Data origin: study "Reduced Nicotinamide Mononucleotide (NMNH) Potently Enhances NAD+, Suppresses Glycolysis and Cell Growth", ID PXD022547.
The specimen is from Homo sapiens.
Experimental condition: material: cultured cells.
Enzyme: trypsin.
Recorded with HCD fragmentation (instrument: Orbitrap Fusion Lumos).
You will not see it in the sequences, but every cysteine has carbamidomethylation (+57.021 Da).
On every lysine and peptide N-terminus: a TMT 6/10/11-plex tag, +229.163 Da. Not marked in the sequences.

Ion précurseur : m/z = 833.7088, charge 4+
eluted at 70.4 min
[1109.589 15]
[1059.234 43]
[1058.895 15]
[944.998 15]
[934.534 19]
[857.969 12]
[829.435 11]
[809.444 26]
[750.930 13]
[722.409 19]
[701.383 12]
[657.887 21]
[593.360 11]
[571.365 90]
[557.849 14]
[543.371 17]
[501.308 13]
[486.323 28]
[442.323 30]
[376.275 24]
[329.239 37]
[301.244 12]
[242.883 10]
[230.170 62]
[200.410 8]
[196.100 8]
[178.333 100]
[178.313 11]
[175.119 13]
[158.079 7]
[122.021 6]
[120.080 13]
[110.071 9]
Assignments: 175.12: y1, 809.44: y12^2, 945.00: y15^2, 1109.59: y18^2, 934.53: y21^3, 501.31: b5^2, 557.85: b6^2, 593.36: b7^2, 657.89: b8^2, 722.41: b9^2, 750.93: b10^2, 857.97: b12^2, 230.17: whole tag
Plausible peptides:
* ADDKLIAEEGVDSLNVKELQAACR | 0.90
Mods: only the fixed ones
Formula: C134[13C]12H246N35[15N]3O47S
Error: -0.0 ppm
Intensity explained: 34%
Backbone bonds with an ion: 9 of 23
Observed mass: 3330.806 Da
Residues whose order the peaks leave open: A1-D3, K4-L5, V11-D12, S13-C23